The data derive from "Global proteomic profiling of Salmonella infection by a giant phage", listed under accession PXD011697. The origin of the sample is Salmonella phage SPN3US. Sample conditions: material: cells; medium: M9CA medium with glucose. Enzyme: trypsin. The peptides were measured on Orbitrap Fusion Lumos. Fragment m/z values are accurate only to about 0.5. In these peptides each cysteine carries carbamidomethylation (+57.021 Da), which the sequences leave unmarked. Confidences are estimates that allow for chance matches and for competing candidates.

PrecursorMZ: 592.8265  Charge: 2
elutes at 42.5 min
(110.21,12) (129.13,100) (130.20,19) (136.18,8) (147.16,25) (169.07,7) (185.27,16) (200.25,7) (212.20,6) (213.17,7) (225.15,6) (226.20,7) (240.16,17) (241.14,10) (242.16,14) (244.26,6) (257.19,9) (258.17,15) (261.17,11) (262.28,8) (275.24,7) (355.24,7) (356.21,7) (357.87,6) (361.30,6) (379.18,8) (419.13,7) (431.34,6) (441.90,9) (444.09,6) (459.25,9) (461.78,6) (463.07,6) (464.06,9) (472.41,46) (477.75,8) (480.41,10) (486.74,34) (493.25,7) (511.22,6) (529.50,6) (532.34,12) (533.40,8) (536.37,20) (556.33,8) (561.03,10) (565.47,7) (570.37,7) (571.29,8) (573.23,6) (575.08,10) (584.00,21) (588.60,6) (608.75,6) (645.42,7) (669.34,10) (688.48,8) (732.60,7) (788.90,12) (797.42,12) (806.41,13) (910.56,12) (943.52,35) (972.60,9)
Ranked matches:
  LKHW[Dioxidation]EAIQK: 0.90
Precursor error: +2.9 ppm
Cleavages seen: 7 of 8
Measured neutral mass: 1183.638 Da
Order not shown by the fragments: W4-E5
Peak assignments: [(147.16, "y1+"), (275.24, "y2+"), (459.25, "y4+"), (806.41, "y6+"), (943.52, "y7+"), (472.41, "y7++"), (536.37, "y8++"), (242.16, "b2+"), (379.18, "b3+"), (797.42, "b6+"), (910.56, "b7+"), (129.13, "y1-H2O+"), (257.19, "y2-H2O+"), (258.17, "y2-NH3+"), (570.37, "y5-H2O+"), (571.29, "y5-NH3+"), (225.15, "b2-NH3+"), (361.30, "b3-H2O+"), (584.00, "p-H2O++"), (110.21, "imm(H)")]